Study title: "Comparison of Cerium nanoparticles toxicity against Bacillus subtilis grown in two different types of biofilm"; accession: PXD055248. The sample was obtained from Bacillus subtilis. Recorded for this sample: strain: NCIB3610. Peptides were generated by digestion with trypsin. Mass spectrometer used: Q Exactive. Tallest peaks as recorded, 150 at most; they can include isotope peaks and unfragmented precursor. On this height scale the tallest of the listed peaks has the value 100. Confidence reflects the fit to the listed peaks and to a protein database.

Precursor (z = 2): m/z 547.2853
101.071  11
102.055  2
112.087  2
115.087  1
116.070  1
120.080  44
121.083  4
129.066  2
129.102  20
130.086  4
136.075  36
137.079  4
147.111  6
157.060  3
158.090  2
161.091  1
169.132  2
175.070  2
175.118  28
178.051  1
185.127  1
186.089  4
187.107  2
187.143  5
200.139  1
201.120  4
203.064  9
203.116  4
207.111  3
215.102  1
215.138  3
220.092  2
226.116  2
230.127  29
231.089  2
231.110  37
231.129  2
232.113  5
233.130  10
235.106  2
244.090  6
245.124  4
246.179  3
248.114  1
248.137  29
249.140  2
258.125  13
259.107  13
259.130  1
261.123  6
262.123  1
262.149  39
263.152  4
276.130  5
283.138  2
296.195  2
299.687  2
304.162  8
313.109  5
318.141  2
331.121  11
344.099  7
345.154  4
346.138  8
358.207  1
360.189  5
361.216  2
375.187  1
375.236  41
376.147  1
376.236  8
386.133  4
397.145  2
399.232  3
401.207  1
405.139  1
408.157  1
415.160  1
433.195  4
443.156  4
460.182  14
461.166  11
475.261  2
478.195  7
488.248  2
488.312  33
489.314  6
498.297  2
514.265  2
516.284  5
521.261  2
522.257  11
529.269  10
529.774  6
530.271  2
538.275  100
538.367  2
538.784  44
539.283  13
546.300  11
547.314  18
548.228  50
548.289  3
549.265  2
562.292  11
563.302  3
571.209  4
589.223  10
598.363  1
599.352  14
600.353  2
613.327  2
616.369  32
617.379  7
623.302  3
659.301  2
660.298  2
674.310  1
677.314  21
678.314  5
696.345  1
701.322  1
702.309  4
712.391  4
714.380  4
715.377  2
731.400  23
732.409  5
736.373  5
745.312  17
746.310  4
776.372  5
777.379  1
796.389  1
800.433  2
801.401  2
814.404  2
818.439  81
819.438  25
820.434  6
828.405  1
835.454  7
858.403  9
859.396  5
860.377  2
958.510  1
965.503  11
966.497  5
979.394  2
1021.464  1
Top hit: QFSDQLLSR
Estimated probability: 99%
Modified residues: none | Chemical formula: C47H76N14O16 | Mass error: -0.3 ppm | Matched intensity: 54% | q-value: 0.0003 | Species: Bacillus subtilis
Fragment matches: precursor-H2O(2+) (538.275) | y7 (818.439) | imm. F (120.080) | y3 (375.236) | y2 (262.149) | y4 (488.312) | y5 (616.369) | a2 (248.137) | y1 (175.118) | y7+i (819.438) | y6 (731.400) | b4-H2O (460.182) | y5-NH3 (599.352) | b2-NH3 (259.107) | b2-H2O (258.125) | a1 (101.071) | b4-NH3 (461.166) | internal SDQ (331.121) | y8 (965.503) | b5-NH3 (589.223) | internal SD (203.064) | b3-NH3 (346.138) | y3+i (376.236) | b4 (478.195) | internal DQ (244.090) | y4+i (489.314) | b2 (276.130) | y6+i (732.409) | internal LS (201.120) | imm. F+i (121.083) | b3-H2O (345.154) | y2+i (263.152) | y2-NH3 (245.124) | y6-NH3 (714.380) | b6-NH3 (702.309) | internal FS-CO (207.111) | y7-NH3 (801.401) | y5-NH3+i (600.353) | b7-H2O (814.404) | imm. R-NH3 (112.087) | y7-H2O (800.433) | y1-NH3 (158.090) | y5-H2O(2+) (299.687) | a2+i (249.140) | internal FS (235.106) | internal SD-CO (175.070) | y6-NH3+i (715.377) | y3-NH3 (358.207) | b2-H2O+i (259.130) | b6-H2O (701.322) | y7-NH3(2+) (401.207) | y5-H2O (598.363)